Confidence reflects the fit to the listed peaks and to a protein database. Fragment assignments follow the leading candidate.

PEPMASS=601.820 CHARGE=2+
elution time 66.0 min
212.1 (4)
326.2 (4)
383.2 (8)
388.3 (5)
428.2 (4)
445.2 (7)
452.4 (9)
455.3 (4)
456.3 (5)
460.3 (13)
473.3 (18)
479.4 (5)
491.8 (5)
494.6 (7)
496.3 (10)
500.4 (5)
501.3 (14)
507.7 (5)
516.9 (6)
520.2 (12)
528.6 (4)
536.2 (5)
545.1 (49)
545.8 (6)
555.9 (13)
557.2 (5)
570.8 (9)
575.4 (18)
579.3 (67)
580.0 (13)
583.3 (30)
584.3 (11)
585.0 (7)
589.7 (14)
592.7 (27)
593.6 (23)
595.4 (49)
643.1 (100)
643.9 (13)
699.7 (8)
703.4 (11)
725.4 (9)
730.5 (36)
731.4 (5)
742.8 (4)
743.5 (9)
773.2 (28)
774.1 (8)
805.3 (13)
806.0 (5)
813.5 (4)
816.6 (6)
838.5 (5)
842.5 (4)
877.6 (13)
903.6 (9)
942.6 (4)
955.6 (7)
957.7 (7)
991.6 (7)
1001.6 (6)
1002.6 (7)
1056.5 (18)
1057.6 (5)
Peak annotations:
- 212.1: b2
- 326.2: b3
- 383.2: y3
- 445.2: a4
- 455.3: b4-H2O
- 456.3: b4-NH3
- 473.3: b4
- 496.3: y4
- 545.1: y9++
- 583.3: y5
- 584.3: y5 iso1
- 592.7: precursor-H2O++
- 730.5: y6
- 731.4: y6 iso1
- 877.6: y7
- 991.6: y8
- 1056.5: b9
- 1057.6: b9 iso1
Likeliest peptide: [+57.0215]-GPNFFSLHVK
Estimated probability: 70%
Neutral mass: 1201.625 Da

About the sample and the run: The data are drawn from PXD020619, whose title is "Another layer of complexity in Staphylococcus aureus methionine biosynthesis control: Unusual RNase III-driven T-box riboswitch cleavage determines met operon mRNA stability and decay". Sample organism: Staphylococcus aureus subsp. aureus str. Newman. The sample: strain: Newman; material: cells; medium: chemically defined medium without methionine; treatment: methionine addition after methionine deprivation; dose: 10 mM methionine; time: 240 min after methionine addition; method: Orbitrap Elite, label-free. Proteolytic enzyme: trypsin. MS/MS fragmentation: CID. The fragment scans are low resolution (about ±0.5 m/z).